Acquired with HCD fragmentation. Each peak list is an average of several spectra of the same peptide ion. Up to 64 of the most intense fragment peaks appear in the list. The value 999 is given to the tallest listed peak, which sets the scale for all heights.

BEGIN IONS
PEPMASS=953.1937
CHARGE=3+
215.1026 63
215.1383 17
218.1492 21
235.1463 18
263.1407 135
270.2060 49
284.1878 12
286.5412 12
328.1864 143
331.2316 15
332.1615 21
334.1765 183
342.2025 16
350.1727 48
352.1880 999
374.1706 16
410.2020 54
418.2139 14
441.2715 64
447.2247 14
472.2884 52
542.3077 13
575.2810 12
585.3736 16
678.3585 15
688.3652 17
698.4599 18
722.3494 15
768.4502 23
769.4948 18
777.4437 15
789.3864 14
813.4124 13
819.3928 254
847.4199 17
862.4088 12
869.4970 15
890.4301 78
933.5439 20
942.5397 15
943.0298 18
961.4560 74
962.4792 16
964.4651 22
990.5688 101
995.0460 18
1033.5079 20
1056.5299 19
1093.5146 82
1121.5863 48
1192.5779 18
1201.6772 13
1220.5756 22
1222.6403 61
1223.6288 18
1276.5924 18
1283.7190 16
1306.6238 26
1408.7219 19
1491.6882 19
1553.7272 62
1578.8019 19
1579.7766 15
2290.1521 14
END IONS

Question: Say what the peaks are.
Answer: 215.1026 [b2], 218.1492 [y2], 328.1864 [b3], 331.2316 [y3], 441.2715 [b4], 768.4502 [b7], 777.4437 [y7], 869.4970 [b8], 933.5439 [y9], 990.5688 [y10], 995.0460 [y19++], 1121.5863 [y11], 1222.6403 [y12], 1223.6288 [y12 M+1], 1408.7219 [y13], 1578.8019 [y15]

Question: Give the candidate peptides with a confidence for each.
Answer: DVLLLDVTPLSLGIE[Carbamidomethyl]TMGGVMTTLIAK [90%]; DVLLLDVTPLSLGIETM[Carbamidomethyl]GGVMTTLIAK [10%]

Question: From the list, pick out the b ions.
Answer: b2, b3, b4, b7 and b8.